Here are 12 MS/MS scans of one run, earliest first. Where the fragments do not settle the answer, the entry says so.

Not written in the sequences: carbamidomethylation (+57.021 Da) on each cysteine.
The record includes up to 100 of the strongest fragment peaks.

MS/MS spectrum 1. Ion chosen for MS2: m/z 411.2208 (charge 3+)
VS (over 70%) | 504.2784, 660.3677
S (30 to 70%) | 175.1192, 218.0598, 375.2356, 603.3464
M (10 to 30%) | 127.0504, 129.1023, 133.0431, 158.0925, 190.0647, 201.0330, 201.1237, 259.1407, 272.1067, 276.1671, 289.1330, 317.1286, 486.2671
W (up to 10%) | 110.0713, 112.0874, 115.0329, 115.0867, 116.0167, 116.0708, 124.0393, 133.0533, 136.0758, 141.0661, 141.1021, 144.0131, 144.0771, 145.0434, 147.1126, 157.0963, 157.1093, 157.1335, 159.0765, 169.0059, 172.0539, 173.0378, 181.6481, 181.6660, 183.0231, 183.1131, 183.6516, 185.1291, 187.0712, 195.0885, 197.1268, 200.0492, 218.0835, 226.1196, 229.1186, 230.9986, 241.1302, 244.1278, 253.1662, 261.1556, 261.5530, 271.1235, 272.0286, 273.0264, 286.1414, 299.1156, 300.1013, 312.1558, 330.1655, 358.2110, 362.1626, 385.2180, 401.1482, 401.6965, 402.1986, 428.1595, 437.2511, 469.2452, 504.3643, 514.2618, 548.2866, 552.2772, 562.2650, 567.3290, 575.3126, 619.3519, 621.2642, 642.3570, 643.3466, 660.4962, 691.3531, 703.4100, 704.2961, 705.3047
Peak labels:
  112.0874 R-17 immonium
  157.1093 y_1-18
  158.0925 y_1-17
  175.1192 y_1
  201.1237 a_2
  229.1186 b_2
  286.1414 b_5^2
  385.2180 b_3
  486.2671 a_4
  514.2618 b_4
  642.3570 y_5-18
  643.3466 y_5-17
  660.3677 y_5
Top candidate: VEREGEKDLR with an M+1 precursor
Reliability: 50%

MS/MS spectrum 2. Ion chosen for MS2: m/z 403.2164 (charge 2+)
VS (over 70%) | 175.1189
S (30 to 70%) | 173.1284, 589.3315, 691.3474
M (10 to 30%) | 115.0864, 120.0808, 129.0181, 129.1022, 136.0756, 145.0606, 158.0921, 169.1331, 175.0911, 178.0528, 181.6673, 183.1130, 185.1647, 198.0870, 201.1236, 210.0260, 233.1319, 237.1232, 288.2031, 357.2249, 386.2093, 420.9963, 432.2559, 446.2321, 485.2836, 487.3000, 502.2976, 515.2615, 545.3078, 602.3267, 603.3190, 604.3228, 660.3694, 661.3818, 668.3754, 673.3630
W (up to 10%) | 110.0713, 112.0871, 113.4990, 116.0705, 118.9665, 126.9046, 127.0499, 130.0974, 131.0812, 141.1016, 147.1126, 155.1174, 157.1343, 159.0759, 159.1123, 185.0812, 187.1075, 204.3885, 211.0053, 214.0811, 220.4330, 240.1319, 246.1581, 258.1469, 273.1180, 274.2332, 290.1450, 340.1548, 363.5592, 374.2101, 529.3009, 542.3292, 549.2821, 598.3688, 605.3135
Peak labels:
  112.0871 R-17 immonium
  127.0499 b_2-18
  145.0606 b_2
  158.0921 y_1-17
  175.1189 y_1
  198.0870 b_3-18
  240.1319 int(ASV-18)
  258.1469 int(ASV)
  273.1180 y_2-17
  290.1450 y_2
  374.2101 y_7^2
  386.2093 y_3-17
  502.2976 y_4
  589.3315 y_5
  660.3694 y_6
Top candidate: GSASVLDR with an M+1 precursor
Reliability: 99%

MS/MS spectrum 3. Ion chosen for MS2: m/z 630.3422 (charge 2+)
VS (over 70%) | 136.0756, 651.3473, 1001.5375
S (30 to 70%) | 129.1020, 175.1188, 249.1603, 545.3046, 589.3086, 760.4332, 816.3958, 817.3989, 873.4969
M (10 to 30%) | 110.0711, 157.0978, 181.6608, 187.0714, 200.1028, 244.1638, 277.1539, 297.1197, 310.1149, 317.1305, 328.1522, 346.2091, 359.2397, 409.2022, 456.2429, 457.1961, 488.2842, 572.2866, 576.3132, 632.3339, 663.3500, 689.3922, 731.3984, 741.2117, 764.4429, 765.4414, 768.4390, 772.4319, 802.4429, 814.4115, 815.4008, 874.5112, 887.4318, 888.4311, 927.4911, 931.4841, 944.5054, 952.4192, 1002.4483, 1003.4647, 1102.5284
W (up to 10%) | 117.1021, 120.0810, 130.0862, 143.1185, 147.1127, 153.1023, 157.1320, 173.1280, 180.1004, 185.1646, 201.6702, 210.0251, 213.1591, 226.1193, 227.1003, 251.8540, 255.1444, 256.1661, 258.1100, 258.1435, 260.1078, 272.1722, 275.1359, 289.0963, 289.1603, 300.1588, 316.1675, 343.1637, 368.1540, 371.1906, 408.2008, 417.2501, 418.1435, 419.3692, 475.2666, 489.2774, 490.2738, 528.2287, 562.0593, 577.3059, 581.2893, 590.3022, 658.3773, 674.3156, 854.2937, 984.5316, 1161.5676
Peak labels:
  175.1188 y_1
  187.0714 b_2
  258.1100 b_3
  368.1540 b_4-18
  489.2774 y_4
  576.3132 y_5
  689.3922 y_6
  760.4332 y_7
  984.5316 y_9-17
Top candidate: ADAQLAISVNTR with an M+1 precursor
Reliability: 90%

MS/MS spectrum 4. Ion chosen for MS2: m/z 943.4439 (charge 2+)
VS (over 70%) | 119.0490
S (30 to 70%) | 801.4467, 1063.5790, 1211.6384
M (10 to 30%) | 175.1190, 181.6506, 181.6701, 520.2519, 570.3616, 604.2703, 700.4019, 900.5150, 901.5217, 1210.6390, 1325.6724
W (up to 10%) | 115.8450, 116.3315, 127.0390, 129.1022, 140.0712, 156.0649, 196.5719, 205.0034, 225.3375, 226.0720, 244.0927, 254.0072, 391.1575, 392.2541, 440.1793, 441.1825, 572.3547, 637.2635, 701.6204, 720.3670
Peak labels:
  175.1190 y_1
  244.0927 b_3
  391.1575 b_4
  604.2703 b_6
Top candidate: DGAFVNLDPASM(ox)FTLDR with an M+1 precursor
Reliability: 65%

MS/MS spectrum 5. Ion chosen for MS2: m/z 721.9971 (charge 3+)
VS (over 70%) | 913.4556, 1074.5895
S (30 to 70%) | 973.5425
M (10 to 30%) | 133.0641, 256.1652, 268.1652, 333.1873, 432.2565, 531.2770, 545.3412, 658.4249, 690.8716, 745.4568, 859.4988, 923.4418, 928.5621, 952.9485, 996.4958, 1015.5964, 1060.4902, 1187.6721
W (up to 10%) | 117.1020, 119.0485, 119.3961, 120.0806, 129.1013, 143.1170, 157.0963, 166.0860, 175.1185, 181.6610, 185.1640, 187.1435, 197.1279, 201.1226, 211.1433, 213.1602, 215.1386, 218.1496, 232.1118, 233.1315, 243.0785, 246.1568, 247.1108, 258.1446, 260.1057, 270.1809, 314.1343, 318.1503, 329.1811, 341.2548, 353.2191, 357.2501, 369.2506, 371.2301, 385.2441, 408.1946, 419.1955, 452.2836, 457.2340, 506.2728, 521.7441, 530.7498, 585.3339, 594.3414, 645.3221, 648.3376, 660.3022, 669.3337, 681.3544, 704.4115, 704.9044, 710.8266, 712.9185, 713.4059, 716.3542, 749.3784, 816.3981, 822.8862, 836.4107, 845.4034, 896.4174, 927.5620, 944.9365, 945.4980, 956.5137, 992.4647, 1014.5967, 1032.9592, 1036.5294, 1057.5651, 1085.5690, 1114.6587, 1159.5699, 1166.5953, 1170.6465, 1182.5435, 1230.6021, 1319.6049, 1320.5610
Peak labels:
  120.0806 F immonium
  129.1013 y_1-18
  201.1226 y_2-17
  218.1496 y_2
  232.1118 a_2
  260.1057 b_2
  531.2770 y_5
  645.3221 y_6
  660.3022 b_10^2
  710.8266 y_12^2
  716.3542 y_7
  822.8862 y_14-17^2
  845.4034 y_8
  952.9485 y_16^2
  992.4647 y_9
  1032.9592 y_17^2
  1182.5435 y_10
  1319.6049 b_10
Top candidate: VCNEQLTHW(kyn)FEANPTDAK
Reliability: 40%

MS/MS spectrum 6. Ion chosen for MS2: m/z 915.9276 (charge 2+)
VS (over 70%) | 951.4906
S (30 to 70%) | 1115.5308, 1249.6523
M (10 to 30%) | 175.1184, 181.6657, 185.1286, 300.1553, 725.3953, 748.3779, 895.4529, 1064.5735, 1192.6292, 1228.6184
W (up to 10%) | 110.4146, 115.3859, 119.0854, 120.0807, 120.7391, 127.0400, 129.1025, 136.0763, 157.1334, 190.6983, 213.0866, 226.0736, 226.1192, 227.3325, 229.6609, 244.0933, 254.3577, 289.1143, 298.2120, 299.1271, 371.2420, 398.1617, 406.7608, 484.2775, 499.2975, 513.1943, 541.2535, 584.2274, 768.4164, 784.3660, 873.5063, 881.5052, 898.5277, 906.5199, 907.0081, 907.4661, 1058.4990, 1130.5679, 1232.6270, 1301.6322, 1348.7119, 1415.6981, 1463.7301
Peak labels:
  120.0807 F immonium
  136.0763 Y immonium
  175.1184 y_1
  300.1553 int(DAI)
  398.1617 b_5-18
  513.1943 b_6-18
  584.2274 b_7-18
  748.3779 y_7
  895.4529 y_8
  1058.4990 y_9
  1115.5308 y_10
  1228.6184 y_11
Top candidate: GAGTEDAIGYFGNTVAMR with an M+1 precursor
Reliability: 90%

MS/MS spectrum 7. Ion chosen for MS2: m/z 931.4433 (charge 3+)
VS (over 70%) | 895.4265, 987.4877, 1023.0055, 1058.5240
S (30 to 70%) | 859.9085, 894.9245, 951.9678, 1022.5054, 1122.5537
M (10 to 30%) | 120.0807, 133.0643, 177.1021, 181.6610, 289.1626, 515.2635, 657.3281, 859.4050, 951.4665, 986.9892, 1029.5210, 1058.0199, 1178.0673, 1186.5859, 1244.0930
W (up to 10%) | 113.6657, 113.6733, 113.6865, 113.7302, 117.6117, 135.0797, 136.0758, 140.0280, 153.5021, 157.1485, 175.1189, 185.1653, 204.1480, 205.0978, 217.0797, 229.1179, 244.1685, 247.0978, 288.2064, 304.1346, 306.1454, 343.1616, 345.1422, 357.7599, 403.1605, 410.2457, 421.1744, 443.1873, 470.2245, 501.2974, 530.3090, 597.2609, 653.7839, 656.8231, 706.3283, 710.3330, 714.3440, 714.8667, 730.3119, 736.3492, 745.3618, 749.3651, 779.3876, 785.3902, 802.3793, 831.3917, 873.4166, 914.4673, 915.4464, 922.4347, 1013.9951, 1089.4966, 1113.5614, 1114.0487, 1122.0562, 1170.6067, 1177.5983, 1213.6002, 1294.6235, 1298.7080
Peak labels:
  120.0807 F immonium
  136.0758 Y immonium
  175.1189 y_1
  177.1021 a_2
  205.0978 b_2
  289.1626 y_3
  306.1454 b_3
  345.1422 int(TDQ)
  403.1605 b_4-18
  421.1744 b_4
  515.2635 y_5
  656.8231 y_12^2
  714.3440 y_13^2
  730.3119 b_7-18
  831.3917 y_15^2
  859.9085 y_16^2
  895.4265 y_17^2
  951.9678 y_18^2
  987.4877 y_19^2
  1013.9951 y_20-18^2
  1023.0055 y_20^2
  1029.5210 y_9
  1058.5240 y_21^2
  1113.5614 b_12-18
  1114.0487 y_22-17^2
  1122.5537 y_22^2
  1177.5983 y_23-18^2
  1178.0673 y_23-17^2
  1186.5859 y_23^2
  1244.0930 y_24^2
  1294.6235 b_13
Top candidate: GFTDQQAAAIAGYAN(deam)PADNPFRPEGGR
Reliability: 50%
Lower-ranked matches: GFTDQQAAAIAGYANPADN(deam)PFRPEGGR, 30%
These differ only in where the modification sits.

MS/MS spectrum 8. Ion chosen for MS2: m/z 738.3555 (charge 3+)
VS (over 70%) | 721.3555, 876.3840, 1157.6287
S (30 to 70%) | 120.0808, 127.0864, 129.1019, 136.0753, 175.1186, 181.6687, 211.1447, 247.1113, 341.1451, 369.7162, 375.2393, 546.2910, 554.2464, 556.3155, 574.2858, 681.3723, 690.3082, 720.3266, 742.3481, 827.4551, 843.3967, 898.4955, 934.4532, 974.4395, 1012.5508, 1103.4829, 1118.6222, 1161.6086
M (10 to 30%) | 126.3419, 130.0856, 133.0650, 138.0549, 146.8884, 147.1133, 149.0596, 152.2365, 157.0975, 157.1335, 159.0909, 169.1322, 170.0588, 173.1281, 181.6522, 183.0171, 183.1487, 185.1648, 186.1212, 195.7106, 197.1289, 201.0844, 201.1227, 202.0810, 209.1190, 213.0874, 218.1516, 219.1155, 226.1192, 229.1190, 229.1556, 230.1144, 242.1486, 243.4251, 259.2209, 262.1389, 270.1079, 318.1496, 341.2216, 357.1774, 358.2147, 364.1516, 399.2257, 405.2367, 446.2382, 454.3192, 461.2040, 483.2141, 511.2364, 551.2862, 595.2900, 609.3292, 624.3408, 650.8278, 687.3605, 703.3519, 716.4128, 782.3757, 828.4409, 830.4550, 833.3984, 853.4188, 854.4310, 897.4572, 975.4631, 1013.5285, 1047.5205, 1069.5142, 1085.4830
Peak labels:
  159.0909 W immonium
  175.1186 y_1
  242.1486 b_2
  357.1774 b_3
  446.2382 y_4
  690.3082 y_6
  876.3840 y_7
  897.4572 b_9
  975.4631 y_8
Top candidate: LQDLAVAADPGDAVWDEAAER with an M+1 precursor
Reliability: 85%

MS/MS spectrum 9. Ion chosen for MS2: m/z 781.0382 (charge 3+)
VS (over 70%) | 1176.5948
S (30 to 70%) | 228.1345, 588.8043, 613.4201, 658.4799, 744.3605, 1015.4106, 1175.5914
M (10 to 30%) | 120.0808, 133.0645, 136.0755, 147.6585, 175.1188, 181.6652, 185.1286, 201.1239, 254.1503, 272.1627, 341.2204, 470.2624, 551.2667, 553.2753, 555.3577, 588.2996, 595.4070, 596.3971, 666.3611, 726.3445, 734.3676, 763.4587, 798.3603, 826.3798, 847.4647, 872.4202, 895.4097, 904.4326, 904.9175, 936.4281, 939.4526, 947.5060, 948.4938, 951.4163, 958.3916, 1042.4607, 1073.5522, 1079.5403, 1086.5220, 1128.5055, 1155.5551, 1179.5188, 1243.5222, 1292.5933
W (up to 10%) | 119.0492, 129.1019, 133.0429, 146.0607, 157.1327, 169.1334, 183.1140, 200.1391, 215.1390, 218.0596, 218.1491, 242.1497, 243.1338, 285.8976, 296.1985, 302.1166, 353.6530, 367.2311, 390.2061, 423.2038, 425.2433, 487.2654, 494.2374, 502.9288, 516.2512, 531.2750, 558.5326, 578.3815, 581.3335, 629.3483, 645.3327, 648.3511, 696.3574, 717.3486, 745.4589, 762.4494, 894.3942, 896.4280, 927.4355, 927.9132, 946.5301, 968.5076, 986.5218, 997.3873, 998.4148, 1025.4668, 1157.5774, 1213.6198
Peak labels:
  133.0429 C(cam) immonium
  175.1188 y_1
  200.1391 a_2
  228.1345 b_2
  302.1166 int(PGM(ox))
  341.2204 b_3
  470.2624 b_4
  494.2374 y_4
  516.2512 int(PGM(ox)TL)
  551.2667 y_5
  726.3445 y_13-18^2
  798.3603 y_7
  872.4202 b_8
  904.4326 y_17-64^2
  927.4355 y_17-18^2
  927.9132 y_17-17^2
  936.4281 y_17^2
  958.3916 y_8
  997.3873 y_9-18
  1015.4106 y_9
  1128.5055 y_10
  1213.6198 b_11
  1243.5222 y_11
Top candidate: LNLEPGM(ox)TLLDIGCGW(kyn)GSTMR
Reliability: 85%

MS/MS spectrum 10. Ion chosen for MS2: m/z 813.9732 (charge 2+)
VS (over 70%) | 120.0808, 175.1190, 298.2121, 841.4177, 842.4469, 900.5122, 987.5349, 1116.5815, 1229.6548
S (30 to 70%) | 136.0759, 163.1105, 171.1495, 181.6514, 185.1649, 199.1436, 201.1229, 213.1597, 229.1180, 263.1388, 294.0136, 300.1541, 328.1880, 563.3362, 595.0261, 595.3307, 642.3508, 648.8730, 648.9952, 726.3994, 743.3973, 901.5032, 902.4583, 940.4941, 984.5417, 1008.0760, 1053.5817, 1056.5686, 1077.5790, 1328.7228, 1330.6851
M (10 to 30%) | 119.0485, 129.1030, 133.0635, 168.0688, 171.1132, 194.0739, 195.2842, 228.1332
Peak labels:
  129.1030 y_1-18
  171.1495 a_2
  199.1436 b_2
  298.2121 b_3
  900.5122 y_8
  987.5349 y_9
  1116.5815 y_10
  1229.6548 y_11
  1328.7228 y_12
Top candidate: VVVVLESPLDSIIDK with an M+1 precursor
Reliability: 90%

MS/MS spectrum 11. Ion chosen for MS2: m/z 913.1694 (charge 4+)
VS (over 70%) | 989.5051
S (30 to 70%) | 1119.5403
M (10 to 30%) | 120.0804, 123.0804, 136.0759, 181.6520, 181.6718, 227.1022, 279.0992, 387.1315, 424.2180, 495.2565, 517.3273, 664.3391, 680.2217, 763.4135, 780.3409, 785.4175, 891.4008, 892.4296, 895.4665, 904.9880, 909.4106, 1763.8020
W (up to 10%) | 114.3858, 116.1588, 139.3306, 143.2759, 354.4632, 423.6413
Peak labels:
  120.0804 F immonium
  136.0759 Y immonium
  227.1022 int(PE)
  279.0992 int(YD)
  387.1315 int(PEC)
  495.2565 y_8^2
  664.3391 y_5
  763.4135 y_6
  891.4008 b_9-18
  909.4106 b_9
  989.5051 y_8
  1119.5403 b_11
Top candidate: VQHGDAETAPLPNPECYQYDFDIPEVAEVW(kyn)R
Reliability: 35%

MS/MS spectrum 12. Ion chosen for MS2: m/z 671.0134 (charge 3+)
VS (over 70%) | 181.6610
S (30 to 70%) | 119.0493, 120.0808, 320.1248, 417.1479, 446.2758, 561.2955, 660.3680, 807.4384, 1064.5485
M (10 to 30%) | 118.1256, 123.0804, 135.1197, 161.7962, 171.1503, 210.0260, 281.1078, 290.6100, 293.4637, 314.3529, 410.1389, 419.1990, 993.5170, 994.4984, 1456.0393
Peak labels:
  120.0808 F immonium
  320.1248 b_3
  419.1990 b_4
  446.2758 y_4
  561.2955 y_5
  660.3680 y_6
  807.4384 y_7
  993.5170 y_9
  1064.5485 y_10
Top candidate: GFDVVLDSLAGEFVDASLR with an M+1 precursor
Reliability: 90%

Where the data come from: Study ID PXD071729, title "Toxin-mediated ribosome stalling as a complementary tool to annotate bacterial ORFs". The sample originates from Mycobacterium tuberculosis H37Rv. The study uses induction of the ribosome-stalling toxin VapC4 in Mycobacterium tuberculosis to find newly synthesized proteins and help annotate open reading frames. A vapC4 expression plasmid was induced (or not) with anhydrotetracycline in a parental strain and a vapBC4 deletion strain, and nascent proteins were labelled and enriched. Enzymatic digestion was performed using trypsin. Note that the instrument was Orbitrap Eclipse.